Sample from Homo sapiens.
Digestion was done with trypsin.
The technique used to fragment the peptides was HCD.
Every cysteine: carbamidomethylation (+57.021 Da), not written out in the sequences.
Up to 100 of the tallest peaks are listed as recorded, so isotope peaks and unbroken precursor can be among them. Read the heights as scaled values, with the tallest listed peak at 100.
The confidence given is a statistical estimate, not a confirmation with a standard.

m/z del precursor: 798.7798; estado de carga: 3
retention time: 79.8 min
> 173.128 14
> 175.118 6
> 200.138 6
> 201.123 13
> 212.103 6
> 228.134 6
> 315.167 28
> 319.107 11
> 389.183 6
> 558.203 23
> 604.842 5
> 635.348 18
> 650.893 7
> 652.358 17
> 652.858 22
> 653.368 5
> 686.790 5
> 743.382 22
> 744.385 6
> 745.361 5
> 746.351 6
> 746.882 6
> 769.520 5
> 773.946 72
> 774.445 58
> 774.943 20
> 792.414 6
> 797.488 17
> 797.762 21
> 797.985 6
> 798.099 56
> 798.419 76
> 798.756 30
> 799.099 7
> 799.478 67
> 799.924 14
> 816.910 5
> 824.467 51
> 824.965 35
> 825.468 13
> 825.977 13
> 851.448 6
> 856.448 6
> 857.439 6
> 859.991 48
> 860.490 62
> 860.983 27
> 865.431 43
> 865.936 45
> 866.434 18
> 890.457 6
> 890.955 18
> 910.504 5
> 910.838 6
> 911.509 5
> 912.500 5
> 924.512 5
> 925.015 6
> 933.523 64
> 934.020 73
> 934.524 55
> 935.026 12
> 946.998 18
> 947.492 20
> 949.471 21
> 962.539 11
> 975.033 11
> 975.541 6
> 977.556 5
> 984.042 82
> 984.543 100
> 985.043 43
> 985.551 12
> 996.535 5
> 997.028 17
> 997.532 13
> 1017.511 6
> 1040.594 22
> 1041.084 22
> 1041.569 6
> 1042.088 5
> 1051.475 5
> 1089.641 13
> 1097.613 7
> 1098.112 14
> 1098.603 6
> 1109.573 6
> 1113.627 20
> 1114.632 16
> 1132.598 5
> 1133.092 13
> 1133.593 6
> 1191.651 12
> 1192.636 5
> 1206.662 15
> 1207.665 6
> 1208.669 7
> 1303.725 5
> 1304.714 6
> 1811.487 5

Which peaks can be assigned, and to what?
y_18 2+ M+1 at 984.543, y_18 2+ at 984.042, y_17 2+ M+1 at 934.020, y_14 2+ at 773.946, y_17 2+ at 933.523, y_16 2+ M+1 at 860.490, y_14 2+ M+1 at 774.445, y_17 2+ M+2 at 934.524, y_15 2+ at 824.467, y_16 2+ at 859.991, y_18 2+ M+2 at 985.043, y_15 2+ M+1 at 824.965, b_3 at 315.167, y_19 2+ at 1040.594, y_14 2+ M+2 at 774.943, a_2 at 173.128, y_20 2+ M+1 at 1098.112, b_2 at 201.123, y_15 2+ M+2 at 825.468, y_15 2+ M+3 at 825.977, y_11-NH3 at 1191.651, y_17 2+ M+3 at 935.026, y_18 2+ M+3 at 985.551, y_18-H2O 2+ at 975.033, y_20 2+ at 1097.613, y_11 at 1208.669, y_18-H2O 2+ M+1 at 975.541, y_17-NH3 2+ at 925.015, int LN-CO at 200.138, y_1 at 175.118, b_10-NH3 at 1041.569, int LN at 228.134, y_11 2+ at 604.842, y_17-H2O 2+ at 924.512

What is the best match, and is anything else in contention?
{"SLNLTFATPLQPQSVQRPGLAR": "99%"}